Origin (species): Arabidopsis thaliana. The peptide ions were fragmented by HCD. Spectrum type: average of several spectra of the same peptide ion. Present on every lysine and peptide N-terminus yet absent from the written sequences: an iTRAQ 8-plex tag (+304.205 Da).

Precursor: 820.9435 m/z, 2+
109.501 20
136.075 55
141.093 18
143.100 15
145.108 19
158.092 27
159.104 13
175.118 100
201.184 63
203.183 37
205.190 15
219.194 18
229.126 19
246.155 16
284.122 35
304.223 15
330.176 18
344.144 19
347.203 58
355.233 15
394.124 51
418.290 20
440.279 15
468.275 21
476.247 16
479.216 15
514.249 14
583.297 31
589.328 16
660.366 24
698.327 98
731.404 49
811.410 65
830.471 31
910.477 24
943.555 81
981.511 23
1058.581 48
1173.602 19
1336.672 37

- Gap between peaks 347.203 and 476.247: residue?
  The peaks are 129.044 apart, matching glutamate (E) with residue mass 129.043.

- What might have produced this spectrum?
  1. YDDLVAAIETAR (confident)

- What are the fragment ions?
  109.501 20 ?
136.075 55 imm Y
141.093 18 ?
143.100 15 ?
145.108 19 ?
158.092 27 y(1)-17
159.104 13 ?
175.118 100 y(1)
201.184 63 ?
203.183 37 ?
205.190 15 ?
219.194 18 ?
229.126 19 y(2)-17
246.155 16 y(2)
284.122 35 ?
304.223 15 ?
330.176 18 y(3)-17
344.144 19 int(DDL)
347.203 58 y(3)
355.233 15 int(LVAA)
394.124 51 ?
418.290 20 ?
440.279 15 a(1)
468.275 21 b(1)
476.247 16 y(4)
479.216 15 ?
514.249 14 ?
583.297 31 b(2)
589.328 16 y(5)
660.366 24 y(6)
698.327 98 b(3)
731.404 49 y(7)
811.410 65 b(4)
830.471 31 y(8)
910.477 24 b(5)
943.555 81 y(9)
981.511 23 b(6)
1058.581 48 y(10)
1173.602 19 y(11)
1336.672 37 ?

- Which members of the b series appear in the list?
  b1, b2, b3, b4, b5 and b6.

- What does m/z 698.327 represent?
  The ion b(3) gives the peak at m/z 698.327; it corresponds to the first 3 residues (YDD), charge 1+.

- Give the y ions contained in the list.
  y1, y2, y3, y4, y5, y6, y7, y8, y9, y10 and y11.

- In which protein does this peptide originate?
  Thioredoxin F1, chloroplastic (At3g02730, Q9XFH8), residues 162 to 173.